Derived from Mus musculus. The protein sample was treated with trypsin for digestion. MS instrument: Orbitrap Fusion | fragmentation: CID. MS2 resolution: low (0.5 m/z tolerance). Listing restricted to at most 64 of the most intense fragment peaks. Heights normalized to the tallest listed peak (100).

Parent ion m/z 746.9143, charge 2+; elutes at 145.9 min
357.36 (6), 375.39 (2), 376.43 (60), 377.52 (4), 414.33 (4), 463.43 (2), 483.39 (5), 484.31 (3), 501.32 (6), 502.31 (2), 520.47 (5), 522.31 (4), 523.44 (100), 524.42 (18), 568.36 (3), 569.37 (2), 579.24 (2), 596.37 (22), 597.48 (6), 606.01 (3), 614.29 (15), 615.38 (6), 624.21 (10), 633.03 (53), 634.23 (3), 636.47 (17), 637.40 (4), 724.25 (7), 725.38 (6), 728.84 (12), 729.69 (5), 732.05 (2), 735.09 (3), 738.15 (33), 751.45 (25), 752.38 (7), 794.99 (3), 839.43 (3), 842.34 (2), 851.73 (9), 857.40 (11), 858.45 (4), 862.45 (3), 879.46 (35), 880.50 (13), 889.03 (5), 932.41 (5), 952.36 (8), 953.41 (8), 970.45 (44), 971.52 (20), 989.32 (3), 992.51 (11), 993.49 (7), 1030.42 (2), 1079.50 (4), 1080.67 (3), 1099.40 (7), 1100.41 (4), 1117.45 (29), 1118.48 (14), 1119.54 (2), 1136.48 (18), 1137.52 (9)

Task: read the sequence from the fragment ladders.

The precursor, m/z 746.9143 with charge state 2+, has neutral mass 1491.814 Da.

y ladder from the C-terminus, baseline water + proton = 19.018:
y1 376.43: +357.41 = K(+229.16)
y2 523.44: +147.01 = F
y3 636.47: +113.03 = L/I
y4 751.45: +114.98 = D
y5 879.46: +128.01 = Q
y6 992.51: +113.05 = L/I
y7 1079.50: +86.99 = S
y8 1136.48: +56.98 = G
Remainder from the last y ion to MH+: 356.34 = residues not identified by this step

b series | from N-terminus | start H+ (1.007):
b(n) 414.33: +413.32 = residues not identified by this step
b(n) 501.32: +86.99 = S
b(n) 614.29: +112.97 = L/I
b(n) 857.40: +243.11 = tentatively D + Q, or E + N, or G + W, or R + S, order unknown
b(n) 970.45: +113.05 = L/I
b(n) 1117.45: +147.00 = F
Delta mass, final b ion to full peptide (MH+ minus water): 357.36 = K(+229.16)

What the steps support is <356.34>GSLQDLFK[TMT6plex]; they leave the rest open. Leu and Ile weigh the same, so both are written L.

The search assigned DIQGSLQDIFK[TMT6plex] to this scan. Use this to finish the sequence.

DIQ accounts for the 356.34 gap (calc. 356.170).
The peptide's calculated mass is 1491.814 Da.

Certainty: firm
Fragment annotation:
376.43	y1
523.44	y2
636.47	y3
751.45	y4
879.46	y5
992.51	y6
1079.50	y7
1136.48	y8
633.03	y9++
414.33	b4
501.32	b5
614.29	b6
857.40	b8
970.45	b9
1117.45	b10
862.45	y5-NH3
596.37	b6-H2O
724.25	b7-H2O
839.43	b8-H2O
952.36	b9-H2O
953.41	b9-NH3
1099.40	b10-H2O
738.15	parent-H2O++
377.52	y1 isotope
502.31	b5 isotope
524.42	y2 isotope
597.48	b6-H2O isotope
615.38	b6 isotope
637.40	y3 isotope
752.38	y4 isotope
858.45	b8 isotope
880.50	y5 isotope
971.52	b9 isotope
993.49	y6 isotope
1080.67	y7 isotope
1118.48	b10 isotope
1137.52	y8 isotope